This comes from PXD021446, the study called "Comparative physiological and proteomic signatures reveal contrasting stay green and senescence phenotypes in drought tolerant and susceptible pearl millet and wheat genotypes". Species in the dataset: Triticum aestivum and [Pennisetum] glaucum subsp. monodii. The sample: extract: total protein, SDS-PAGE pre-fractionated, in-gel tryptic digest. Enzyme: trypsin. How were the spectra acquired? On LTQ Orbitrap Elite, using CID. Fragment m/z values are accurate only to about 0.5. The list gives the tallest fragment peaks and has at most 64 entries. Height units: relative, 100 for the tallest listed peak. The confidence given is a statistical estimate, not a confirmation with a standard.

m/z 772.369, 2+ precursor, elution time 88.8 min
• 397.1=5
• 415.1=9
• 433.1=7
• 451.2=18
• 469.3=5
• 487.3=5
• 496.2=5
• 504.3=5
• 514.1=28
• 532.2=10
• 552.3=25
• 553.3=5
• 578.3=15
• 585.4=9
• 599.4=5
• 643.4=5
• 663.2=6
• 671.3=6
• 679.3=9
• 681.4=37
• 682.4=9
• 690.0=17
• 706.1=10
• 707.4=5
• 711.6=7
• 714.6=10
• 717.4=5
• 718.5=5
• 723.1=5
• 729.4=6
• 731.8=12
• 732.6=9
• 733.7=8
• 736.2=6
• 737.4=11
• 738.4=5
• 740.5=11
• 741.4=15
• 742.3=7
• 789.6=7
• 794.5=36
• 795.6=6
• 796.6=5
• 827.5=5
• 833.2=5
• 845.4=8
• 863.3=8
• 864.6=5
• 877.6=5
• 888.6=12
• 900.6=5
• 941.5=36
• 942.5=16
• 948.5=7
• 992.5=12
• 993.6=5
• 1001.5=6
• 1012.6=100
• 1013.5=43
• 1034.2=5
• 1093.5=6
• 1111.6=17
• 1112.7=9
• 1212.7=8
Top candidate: SDETVAM(+15.99)IETYLR
Estimated probability: 0.99
Modified residues: oxidation on M7; Bond coverage: 8 of 12; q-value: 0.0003; Precursor neutral mass: 1542.723 Da; Order taken from the database: S1-E3, Y11-R13
Ions assigned: y8 = 1012.6; y8+i = 1013.5; y5 = 681.4; y7 = 941.5; y6 = 794.5; b5-18 = 514.1; y4 = 552.3; y3 = 451.2; y9 = 1111.6; y7+i = 942.5; b9 = 992.5; b5 = 532.2; y5+i = 682.4; y9+i = 1112.7; b4-18 = 415.1; b6-18 = 585.4; y10 = 1212.7; b8 = 863.3; b8-18 = 845.4; b4 = 433.1; b10 = 1093.5; y6+i = 795.6; a5 = 504.3; b9+i = 993.6; y4+i = 553.3